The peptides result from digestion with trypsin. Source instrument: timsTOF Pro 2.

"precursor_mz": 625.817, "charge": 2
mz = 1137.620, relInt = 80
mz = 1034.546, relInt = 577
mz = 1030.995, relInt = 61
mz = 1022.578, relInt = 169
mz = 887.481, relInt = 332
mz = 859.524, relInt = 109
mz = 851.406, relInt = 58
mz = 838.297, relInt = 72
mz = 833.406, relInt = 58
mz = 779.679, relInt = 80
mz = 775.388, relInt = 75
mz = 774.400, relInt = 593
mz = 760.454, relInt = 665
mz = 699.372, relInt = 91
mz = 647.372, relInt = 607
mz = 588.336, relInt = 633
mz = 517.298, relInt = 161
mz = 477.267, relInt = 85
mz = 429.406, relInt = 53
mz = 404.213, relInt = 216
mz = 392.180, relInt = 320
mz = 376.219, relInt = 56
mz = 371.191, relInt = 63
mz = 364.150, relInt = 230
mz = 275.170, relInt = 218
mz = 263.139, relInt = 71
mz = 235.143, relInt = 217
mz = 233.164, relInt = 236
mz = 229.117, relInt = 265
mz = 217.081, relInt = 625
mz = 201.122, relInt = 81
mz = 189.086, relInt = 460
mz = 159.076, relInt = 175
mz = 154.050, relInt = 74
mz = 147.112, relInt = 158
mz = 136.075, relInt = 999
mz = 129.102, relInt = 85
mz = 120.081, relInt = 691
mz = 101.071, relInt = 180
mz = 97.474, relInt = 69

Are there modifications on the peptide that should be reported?
Yes, it is modified: carbamidomethylation on E5.

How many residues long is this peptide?
Residues: 11.

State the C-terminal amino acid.
K, that is, lysine.

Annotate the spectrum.
120.081 (immonium F) | 588.336 (y6+) | 217.081 (b2+) | 774.400 (y7+) | 1034.546 (y9+) | 189.086 (a2+) | 887.481 (y8+) | 364.150 (b3+) | 275.170 (y3+) | 404.213 (y4+) | 517.298 (y5+) | 147.112 (y1+) | 129.102 (y1-H2O+) | 201.122 (y2-NH3+) | 371.191 (int(LE(cam)A))

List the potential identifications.
* SEFLE(cam)ALEGAK 90%